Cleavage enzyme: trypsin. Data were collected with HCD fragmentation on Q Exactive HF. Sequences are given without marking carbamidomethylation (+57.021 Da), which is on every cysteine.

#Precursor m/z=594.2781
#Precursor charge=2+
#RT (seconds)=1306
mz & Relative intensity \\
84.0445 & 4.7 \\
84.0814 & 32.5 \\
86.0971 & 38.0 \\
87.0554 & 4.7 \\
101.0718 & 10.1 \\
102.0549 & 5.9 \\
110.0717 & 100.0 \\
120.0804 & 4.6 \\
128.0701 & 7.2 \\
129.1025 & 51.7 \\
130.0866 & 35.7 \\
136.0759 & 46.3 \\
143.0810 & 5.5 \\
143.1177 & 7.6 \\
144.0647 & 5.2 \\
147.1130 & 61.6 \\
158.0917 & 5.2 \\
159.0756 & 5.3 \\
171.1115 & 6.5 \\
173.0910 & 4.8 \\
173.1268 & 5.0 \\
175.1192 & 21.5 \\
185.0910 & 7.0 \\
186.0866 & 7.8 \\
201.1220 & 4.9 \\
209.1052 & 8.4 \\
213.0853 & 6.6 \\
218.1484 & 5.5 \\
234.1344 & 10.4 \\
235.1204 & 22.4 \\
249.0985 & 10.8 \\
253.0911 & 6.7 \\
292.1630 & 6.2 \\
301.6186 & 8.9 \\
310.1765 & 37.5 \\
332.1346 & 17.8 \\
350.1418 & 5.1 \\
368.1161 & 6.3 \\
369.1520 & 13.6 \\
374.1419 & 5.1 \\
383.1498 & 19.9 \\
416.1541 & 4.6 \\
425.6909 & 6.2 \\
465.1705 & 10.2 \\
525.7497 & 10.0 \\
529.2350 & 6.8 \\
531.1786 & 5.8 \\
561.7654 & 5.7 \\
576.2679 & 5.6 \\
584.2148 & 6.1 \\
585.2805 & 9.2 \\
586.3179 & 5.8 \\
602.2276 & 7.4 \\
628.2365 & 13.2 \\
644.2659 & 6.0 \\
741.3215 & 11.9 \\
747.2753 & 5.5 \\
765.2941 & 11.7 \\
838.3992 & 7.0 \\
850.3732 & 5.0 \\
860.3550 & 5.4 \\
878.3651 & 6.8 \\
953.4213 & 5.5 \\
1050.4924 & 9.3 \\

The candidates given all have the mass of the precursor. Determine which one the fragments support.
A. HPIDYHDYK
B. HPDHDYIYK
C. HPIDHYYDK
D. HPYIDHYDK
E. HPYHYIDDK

B.

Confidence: 0.99
Ions assigned:
84.0814  imm K-NH3
86.0971  imm L/I
110.0717  imm H
129.1025  y1-H2O
130.0866  y1-NH3
136.0759  imm Y
147.1130  y1
185.0910  int. PD-CO
213.0853  int. PD
235.1204  b2
253.0911  int. DH
292.1630  y2-H2O
301.6186  b5²⁺
310.1765  y2
332.1346  b3-H2O
350.1418  b3
368.1161  int. DHD
374.1419  b6-H2O²⁺
383.1498  b6²⁺
416.1541  int. HDY
465.1705  int. PDHD
525.7497  y8²⁺
529.2350  int. HDYI
531.1786  int. DHDY
584.2148  b5-H2O
585.2805  precursor-H2O²⁺
586.3179  y4
602.2276  b5
628.2365  int. PDHDY
741.3215  int. PDHDYI
747.2753  b6-H2O
765.2941  b6
838.3992  y6
860.3550  b7-H2O
878.3651  b7
953.4213  y7
1050.4924  y8